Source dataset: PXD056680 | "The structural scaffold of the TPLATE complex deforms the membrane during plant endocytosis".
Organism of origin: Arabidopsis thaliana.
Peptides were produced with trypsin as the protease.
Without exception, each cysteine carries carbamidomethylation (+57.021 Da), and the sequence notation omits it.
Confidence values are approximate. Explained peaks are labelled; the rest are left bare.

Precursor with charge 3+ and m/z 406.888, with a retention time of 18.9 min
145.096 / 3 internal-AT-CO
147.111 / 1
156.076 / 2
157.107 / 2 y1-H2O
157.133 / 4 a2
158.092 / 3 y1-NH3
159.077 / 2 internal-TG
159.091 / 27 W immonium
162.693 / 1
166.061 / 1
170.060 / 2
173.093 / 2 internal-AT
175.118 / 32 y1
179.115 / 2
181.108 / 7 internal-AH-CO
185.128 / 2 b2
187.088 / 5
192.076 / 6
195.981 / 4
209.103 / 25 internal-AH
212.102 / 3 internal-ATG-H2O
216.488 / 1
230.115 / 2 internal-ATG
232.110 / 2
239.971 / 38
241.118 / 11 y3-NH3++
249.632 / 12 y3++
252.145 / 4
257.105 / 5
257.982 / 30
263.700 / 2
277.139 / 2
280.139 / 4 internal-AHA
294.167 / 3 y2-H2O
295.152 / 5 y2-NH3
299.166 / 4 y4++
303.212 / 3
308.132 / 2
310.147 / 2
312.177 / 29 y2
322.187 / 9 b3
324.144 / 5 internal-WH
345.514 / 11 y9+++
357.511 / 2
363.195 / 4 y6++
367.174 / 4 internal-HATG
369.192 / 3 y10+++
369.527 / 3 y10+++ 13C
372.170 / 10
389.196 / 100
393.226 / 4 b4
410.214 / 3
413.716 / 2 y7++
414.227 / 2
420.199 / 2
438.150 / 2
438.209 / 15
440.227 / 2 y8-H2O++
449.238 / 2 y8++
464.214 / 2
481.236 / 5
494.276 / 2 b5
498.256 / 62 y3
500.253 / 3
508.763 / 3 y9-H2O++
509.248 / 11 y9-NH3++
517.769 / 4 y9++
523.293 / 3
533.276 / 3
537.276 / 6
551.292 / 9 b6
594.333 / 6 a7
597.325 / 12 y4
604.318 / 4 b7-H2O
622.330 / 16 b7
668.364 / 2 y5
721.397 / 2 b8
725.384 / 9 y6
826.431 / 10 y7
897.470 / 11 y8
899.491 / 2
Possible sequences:
1. IAHATGAVWHR: secure, 99%
Molecular formula: C55H83N19O13 | Matched intensity: 59% | Bond coverage: 10 of 10 | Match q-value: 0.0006 | Measured neutral mass: 1217.642 Da | Stretches of unproven order: none